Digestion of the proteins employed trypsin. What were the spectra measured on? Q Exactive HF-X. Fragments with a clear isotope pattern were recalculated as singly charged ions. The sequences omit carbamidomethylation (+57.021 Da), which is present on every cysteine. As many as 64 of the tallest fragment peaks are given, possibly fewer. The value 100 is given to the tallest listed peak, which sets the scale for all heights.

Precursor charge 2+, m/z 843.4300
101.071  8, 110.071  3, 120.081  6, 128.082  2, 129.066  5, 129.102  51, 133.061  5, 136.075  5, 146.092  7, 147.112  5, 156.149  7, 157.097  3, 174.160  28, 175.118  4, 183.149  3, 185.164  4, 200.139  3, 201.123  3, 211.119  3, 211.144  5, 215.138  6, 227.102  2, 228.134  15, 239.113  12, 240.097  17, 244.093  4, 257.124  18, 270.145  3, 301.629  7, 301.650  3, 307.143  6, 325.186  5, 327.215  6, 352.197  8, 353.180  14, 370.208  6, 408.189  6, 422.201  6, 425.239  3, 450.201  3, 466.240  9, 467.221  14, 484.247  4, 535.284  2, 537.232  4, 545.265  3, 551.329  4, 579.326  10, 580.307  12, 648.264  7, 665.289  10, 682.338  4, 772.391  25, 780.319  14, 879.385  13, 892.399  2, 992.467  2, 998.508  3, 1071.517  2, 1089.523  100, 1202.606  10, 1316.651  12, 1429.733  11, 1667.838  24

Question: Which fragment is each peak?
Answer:
1089.523,y(9)
129.102,y(1)-H2O
257.124,b(2)
240.097,b(2)-NH3
228.134,internal IN
353.180,b(3)-NH3
467.221,b(4)-NH3
780.319,y(6)
879.385,y(7)
580.307,b(5)-NH3
1316.651,y(11)
239.113,b(2)-H2O
1429.733,y(12)
1202.606,y(10)
579.326,b(5)-H2O
665.289,y(5)
466.240,b(4)-H2O
101.071,a(1)
352.197,b(3)-H2O
648.264,y(5)-NH3
408.189,y(3)
370.208,b(3)
307.143,y(2)
325.186,internal NLP
147.112,y(1)
211.144,internal LP
537.232,y(4)
682.338,internal PIVDQE
244.093,internal DQ
484.247,b(4)
200.139,internal IN-CO
425.239,internal PIVD
183.149,internal LP-CO
545.265,y(9)(2+)
1071.517,y(9)-H2O
992.467,y(8)

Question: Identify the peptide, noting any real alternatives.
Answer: QQINLPIVDQETCK - 0.99

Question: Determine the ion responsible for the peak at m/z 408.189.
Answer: The peak at m/z 408.189 is assigned to y(3), which represents the last 3 residues (TCK), charge 1+.